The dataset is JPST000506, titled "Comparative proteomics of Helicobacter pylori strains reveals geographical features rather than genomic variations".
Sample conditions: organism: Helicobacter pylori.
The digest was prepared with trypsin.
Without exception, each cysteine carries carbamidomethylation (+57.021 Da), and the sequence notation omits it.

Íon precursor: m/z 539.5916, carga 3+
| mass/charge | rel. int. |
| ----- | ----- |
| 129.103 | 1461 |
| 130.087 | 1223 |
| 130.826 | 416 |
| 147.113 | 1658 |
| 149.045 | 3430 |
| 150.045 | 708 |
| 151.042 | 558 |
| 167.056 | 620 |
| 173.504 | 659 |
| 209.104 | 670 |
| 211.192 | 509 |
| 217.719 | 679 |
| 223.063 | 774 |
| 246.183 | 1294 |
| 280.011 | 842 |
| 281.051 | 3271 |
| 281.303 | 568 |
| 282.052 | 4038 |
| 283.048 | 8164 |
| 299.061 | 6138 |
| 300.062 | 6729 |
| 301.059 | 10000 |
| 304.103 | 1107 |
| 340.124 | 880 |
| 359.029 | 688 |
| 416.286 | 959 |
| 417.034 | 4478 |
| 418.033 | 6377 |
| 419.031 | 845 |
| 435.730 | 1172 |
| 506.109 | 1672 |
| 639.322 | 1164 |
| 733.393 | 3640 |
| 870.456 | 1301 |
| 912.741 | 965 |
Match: DSHHAAQHGMELGVK
Certainty: highly likely, 90%
Modifications: none | Theoretical neutral mass: 1615.7525 Da | Error: +0.3 ppm | Matched intensity: 19% | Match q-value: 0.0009 | Stretches of unproven order: D1-H3, H4-Q7, G9-E11, L12-G13
Fragment annotation:
mz,ion
147.113,y1
246.183,y2
416.286,y4
733.393,y7
870.456,y8
435.730,y8++
639.322,y12++
340.124,b3
129.103,y1-H2O
130.087,y1-NH3